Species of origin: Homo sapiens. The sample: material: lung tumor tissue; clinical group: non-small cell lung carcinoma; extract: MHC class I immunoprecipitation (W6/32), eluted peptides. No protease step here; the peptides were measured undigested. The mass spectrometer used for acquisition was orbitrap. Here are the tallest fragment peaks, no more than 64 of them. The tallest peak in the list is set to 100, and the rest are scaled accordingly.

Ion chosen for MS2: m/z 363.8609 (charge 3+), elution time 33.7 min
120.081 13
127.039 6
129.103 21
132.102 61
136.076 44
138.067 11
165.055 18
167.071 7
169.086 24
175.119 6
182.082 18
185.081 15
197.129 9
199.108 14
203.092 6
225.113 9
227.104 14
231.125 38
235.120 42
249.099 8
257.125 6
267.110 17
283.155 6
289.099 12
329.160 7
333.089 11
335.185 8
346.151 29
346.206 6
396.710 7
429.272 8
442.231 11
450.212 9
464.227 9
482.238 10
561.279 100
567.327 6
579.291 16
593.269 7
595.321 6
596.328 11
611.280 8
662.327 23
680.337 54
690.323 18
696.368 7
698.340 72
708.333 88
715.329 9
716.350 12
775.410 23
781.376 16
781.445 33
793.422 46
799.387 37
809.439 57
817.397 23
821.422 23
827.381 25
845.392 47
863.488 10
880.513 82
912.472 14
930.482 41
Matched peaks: 561.279 (b5-H2O); 708.333 (internal-PESKHE); 698.340 (b6-H2O); 132.102 (y1); 845.392 (b7); 235.120 (b2); 346.151 (b3-H2O); 827.381 (b7-H2O); 817.397 (a7); 579.291 (b5); 716.350 (b6); 442.231 (internal-PESK); 482.238 (internal-ESKH)
Putative peptide: HPESKHEIL
Probability: 99%
Modifications: none; Calculated mass: 1088.5615 Da; Precursor error: -0.5 ppm; Bonds covered: 5 of 8; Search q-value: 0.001; Precursor neutral mass: 1088.561 Da